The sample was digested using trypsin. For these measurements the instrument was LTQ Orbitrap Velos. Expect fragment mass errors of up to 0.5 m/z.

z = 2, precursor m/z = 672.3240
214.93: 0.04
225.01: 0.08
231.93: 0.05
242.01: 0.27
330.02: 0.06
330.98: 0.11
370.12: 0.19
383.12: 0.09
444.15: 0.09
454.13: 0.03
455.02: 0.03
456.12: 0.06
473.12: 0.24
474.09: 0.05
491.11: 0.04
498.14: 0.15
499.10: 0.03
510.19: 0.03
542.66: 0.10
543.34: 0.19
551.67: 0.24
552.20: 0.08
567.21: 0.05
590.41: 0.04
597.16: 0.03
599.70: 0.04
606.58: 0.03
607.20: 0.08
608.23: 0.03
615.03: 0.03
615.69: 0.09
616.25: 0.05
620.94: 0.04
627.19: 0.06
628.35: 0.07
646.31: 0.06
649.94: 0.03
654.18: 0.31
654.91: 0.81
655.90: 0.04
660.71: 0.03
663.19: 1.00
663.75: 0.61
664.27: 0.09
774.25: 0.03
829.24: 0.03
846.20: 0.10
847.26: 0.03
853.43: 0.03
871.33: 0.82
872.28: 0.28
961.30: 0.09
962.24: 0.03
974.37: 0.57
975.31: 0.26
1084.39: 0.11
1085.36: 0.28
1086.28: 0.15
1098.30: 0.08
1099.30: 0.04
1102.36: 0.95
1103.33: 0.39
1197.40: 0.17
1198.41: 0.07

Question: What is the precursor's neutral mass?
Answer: Take the m/z, subtract 1.00728, multiply what remains by 2, and you get 1342.633 Da.

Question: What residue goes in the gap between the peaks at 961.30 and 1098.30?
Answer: Measured gap 137.00 versus residue mass 137.06: a match to histidine (H).

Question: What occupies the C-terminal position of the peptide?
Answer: That is lysine (K).

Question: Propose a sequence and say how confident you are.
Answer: LQQCPFEDHVK
ID confidence: near certain, 99%

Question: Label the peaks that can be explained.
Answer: y3 at 383.12; y4 at 498.14; y5 at 627.19; y6 at 774.25; y7 at 871.33; y8 at 974.37; y9 at 1102.36; y9++ at 551.67; y10++ at 615.69; b2 at 242.01; b3 at 370.12; b4 at 473.12; b7 at 846.20; b8 at 961.30; b9 at 1098.30; b10 at 1197.40; y7-H2O at 853.43; y9-H2O at 1084.39; y9-NH3 at 1085.36; y9-H2O++ at 542.66; b2-NH3 at 225.01; b4-NH3 at 456.12; b7-NH3 at 829.24; precursor-H2O++ at 663.19; b4 M+1 at 474.09; y4 M+1 at 499.10; b7 M+1 at 847.26; y7 M+1 at 872.28; b8 M+1 at 962.24; y8 M+1 at 975.31; y9-NH3 M+1 at 1086.28; b9 M+1 at 1099.30; y9 M+1 at 1103.33; b10 M+1 at 1198.41

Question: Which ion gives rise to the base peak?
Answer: The ion observed at m/z 663.19 is precursor-H2O++. It represents the whole peptide after loss of water.

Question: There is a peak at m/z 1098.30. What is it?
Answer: m/z 1098.30 is due to b9, that is, the first 9 residues (LQQCPFEDH), charge 1+.